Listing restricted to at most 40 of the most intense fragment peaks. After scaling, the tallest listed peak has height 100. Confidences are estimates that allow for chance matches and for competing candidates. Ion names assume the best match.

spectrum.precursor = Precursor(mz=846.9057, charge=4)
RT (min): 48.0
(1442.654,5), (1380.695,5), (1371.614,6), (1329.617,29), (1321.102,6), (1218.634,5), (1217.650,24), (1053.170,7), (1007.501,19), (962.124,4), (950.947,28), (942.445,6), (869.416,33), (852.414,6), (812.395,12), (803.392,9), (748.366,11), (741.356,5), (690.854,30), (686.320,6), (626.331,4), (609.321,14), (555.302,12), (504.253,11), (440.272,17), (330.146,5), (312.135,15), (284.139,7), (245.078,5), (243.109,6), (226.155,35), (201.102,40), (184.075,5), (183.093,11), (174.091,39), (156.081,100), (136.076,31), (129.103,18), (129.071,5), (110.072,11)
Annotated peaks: 440.272 is y(3); 555.302 is y(4); 1007.501 is y(8); 504.253 is y(8)^2+; 1217.650 is y(10); 609.321 is y(10)^2+; 1380.695 is y(11); 690.854 is y(11)^2+; 748.366 is y(12)^2+; 812.395 is y(13)^2+; 869.416 is y(14)^2+; 950.947 is y(15)^2+; 1329.617 is y(22)^2+; 330.146 is b(2); 1371.614 is b(12); 686.320 is b(12)^2+; 129.103 is y(1)-18; 803.392 is y(13)-18^2+; 942.445 is y(15)-17^2+; 1321.102 is y(22)-17^2+; 312.135 is b(2)-18; 201.102 is a(1); 226.155 is int(PK); 243.109 is int(NQ); 245.078 is int(DE); 626.331 is int(PKPTMA); 110.072 is imm. H; 136.076 is imm. Y
Suggested sequence: (ac)-WTTAPKPTMADELYNQDYPIHSVEDRHK, 0.40
Neutral mass: 3383.594 Da

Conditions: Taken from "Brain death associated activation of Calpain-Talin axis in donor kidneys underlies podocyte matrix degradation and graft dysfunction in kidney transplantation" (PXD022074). Sample: Homo sapiens. The study asks whether proteolytic degradation of podocyte cytoskeletal proteins in kidneys donated after brain death relates to post-transplant graft dysfunction. Pooled donor kidney biopsies from suboptimal and good outcome groups were separated by SDS-PAGE, and gel lanes were cut into slices for protein topography and migration analysis (PROTOMAP). Each pool was run in two aliquot lanes. Biopsies homogenised in RIPA with inhibitors; pools of five per outcome separated by SDS-PAGE, lanes cut into horizontal slices, in-gel reduction, alkylation and trypsin digestion; nano-UHPLC-MS/MS on Q Exactive HF, label-free. Conditions of this sample: run type: fraction series; material: kidney cortex biopsy, pooled; fraction: gel slice 14. For digestion, trypsin was used. Spectrometer: Q Exactive HF.